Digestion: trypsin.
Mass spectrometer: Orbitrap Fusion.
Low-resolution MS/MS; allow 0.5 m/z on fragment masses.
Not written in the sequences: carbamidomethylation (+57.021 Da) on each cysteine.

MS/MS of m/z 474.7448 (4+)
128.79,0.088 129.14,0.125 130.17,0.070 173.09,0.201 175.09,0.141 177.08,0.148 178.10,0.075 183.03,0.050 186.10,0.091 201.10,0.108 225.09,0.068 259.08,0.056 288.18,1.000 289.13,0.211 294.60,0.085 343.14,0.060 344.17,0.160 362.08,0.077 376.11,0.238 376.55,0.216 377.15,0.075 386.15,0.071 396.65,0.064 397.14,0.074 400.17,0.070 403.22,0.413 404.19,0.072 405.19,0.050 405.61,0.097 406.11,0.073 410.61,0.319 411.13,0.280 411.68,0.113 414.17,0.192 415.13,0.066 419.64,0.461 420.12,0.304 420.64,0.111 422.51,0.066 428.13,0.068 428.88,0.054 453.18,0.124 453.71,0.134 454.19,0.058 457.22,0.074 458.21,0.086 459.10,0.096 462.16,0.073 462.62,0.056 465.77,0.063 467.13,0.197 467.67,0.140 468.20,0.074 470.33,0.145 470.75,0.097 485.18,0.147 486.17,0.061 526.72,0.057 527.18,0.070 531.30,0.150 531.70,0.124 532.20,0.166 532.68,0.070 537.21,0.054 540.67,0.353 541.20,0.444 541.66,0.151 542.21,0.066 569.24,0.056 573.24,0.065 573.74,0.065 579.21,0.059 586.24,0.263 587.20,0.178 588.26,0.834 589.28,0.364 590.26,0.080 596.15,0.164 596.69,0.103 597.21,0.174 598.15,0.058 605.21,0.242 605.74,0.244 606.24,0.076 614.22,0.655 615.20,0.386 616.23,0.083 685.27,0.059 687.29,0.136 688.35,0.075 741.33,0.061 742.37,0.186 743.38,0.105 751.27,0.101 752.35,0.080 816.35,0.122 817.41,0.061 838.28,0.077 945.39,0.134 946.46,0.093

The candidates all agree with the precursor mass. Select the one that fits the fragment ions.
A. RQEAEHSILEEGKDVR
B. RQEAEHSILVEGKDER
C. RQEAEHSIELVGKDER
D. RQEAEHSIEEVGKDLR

D, which is RQEAEHSIEEVGKDLR. b and y ions matched to peaks: 18 for A, 16 for B, 18 for C and 25 for D.

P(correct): 0.99
Annotation:
m/z 288.18: y2
m/z 588.26: y5
m/z 614.22: b5
m/z 419.64: b7^2
m/z 541.20: b9^2
m/z 403.22: y3
m/z 589.28: y5+i
m/z 586.24: a5
m/z 605.74: b10^2
m/z 376.11: b6^2
m/z 467.13: b4-18 or b8-18^2
m/z 414.17: b3
m/z 742.37: y13^2
m/z 597.21: b5-17
m/z 596.15: b5-18 or b10-18^2
m/z 344.17: y6^2
m/z 531.30: y4
m/z 485.18: b4
m/z 470.33: prec-18^4
m/z 175.09: y1
m/z 687.29: y6
m/z 945.39: y8
m/z 129.14: a1
m/z 816.35: y7
m/z 751.27: b6
m/z 946.46: y8+i
m/z 294.60: y5^2
m/z 838.28: b7
m/z 688.35: y6+i
m/z 397.14: b3-17
m/z 404.19: y3+i
m/z 415.13: b3+i
m/z 573.24: y10^2
m/z 817.41: y7+i
m/z 486.17: b4+i
m/z 598.15: b5-17+i